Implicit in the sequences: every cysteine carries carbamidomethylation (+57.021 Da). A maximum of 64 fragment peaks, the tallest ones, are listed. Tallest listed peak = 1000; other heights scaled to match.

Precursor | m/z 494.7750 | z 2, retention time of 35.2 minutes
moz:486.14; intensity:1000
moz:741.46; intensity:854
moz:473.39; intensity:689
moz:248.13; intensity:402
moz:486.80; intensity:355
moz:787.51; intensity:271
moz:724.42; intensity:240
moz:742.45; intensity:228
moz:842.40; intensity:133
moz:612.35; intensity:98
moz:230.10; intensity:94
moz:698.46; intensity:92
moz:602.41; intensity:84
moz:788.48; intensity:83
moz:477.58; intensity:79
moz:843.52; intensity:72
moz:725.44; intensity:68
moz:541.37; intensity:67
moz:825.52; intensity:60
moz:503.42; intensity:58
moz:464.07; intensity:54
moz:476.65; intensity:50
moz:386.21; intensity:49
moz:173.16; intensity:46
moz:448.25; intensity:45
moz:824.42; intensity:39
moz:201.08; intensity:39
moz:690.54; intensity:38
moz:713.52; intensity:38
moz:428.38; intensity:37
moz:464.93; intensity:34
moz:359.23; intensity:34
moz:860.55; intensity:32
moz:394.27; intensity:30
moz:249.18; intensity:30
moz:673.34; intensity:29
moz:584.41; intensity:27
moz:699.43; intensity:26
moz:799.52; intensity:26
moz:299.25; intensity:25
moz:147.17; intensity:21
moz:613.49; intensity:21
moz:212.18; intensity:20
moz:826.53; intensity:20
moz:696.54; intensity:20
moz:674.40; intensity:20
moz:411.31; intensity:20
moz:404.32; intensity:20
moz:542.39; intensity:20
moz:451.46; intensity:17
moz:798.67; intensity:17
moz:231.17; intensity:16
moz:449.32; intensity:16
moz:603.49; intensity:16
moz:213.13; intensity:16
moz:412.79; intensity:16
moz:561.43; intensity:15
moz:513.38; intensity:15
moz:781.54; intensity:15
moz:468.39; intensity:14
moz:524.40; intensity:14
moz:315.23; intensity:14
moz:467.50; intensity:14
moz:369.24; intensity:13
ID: (carb)-VREIAETK (good, 85%)
Modifications: carbamylation on the N-terminus | Taxon: Bacillus subtilis | Residues the ladder does not order: V1-R2
Assignments:
147.17  y1 +K
248.13  y2 +T
448.25  y4 +AE
299.25  b2 +(carb)-VR
428.38  b3 +E
541.37  b4 +I
612.35  b5 +A
741.46  b6 +E
842.40  b7 +T
230.10  y2-H2O
359.23  y3-H2O
673.34  y6-NH3
724.42  b6-NH3
824.42  b7-H2O
486.14  p-H2O^2
449.32  y4 isotope
542.39  b4 isotope
613.49  b5 isotope
725.44  b6-NH3 isotope
742.45  b6 isotope
843.52  b7 isotope

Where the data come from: The biological source of the sample is Bacillus subtilis subsp. subtilis str. 168. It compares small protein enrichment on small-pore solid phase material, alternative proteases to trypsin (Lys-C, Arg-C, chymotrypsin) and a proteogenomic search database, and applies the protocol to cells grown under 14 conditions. The sample: strain: 168 trp+; material: cells; extract: Lys-C digest; method: LTQ Orbitrap Elite, CID. Digestion protease: trypsin. Precursor fragmentation: CID. Fragment m/z values are accurate only to about 0.5.